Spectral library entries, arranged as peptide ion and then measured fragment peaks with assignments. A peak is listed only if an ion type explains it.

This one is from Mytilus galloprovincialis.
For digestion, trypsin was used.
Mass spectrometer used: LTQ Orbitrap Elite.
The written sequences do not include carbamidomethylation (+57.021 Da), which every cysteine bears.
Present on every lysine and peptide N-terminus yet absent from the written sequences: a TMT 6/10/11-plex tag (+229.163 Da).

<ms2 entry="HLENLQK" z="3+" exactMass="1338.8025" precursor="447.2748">
<moz>101.070 102.055 110.071 230.170 339.234 367.228 376.275 452.315 480.312 486.324 504.333 581.360 609.355 617.418 695.402 706.371 723.398 731.456</moz>
<height>40 89 59 451 128 999 462 36 331 60 497 38 326 83 91 36 314 42</height>
<ann>"Imm-Q" "Imm-E" "Imm-H" "cleaved tag" "a_1" "b_1" "y_1" "a_2" "b_2" "y_2-H2O" "y_2" "a_3" "b_3" "y_3" "a_4" "b_4-NH3" "b_4" "y_4"</ann>
</ms2>
Match confidence: 0.98

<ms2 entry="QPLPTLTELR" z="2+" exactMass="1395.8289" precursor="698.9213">
<moz>101.071 175.119 230.171 271.177 288.204 294.182 312.192 330.234 358.230 413.242 455.283 540.373 542.283 568.366 631.377 655.367 732.425 748.458 766.468 812.451 829.480 879.551 942.564 962.591 1022.596 1039.615 1109.643 1396.842</moz>
<height>21 186 638 33 206 37 37 381 367 43 72 67 44 196 35 39 55 42 107 65 267 43 51 28 59 999 52 53</height>
<ann>"Imm-Q" "y_1" "cleaved tag" "y_2-NH3" "y_2" "internal-LPT-H2O" "internal-LPT" "a_1" "b_1" "internal-PTLT" "b_2" "a_3" "internal-PTLTE" "b_3" "y_5" "internal-PTLTEL" "y_6" "b_5-H2O" "b_5" "y_7-NH3" "y_7" "b_6" "y_8" "b_7-H2O" "y_9-NH3" "y_9" "b_8" "p"</ann>
</ms2>
Match confidence: 0.99

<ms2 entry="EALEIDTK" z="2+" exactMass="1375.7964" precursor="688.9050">
<moz>230.170 314.170 331.217 358.160 359.212 376.275 402.255 430.250 477.322 515.339 543.333 592.350 644.380 672.375 705.434 757.461 785.461 834.473 900.489 947.555 983.527</moz>
<height>999 37 259 19 422 277 119 324 614 99 184 215 77 592 206 41 113 194 468 176 28</height>
<ann>"cleaved tag" "internal-ALE" "a_1" "internal-EID" "b_1" "y_1" "a_2" "b_2" "y_2" "a_3" "b_3" "y_3" "a_4" "b_4" "y_4" "a_5" "b_5" "y_5" "b_6" "y_6" "b_7-H2O"</ann>
</ms2>
Match confidence: 0.99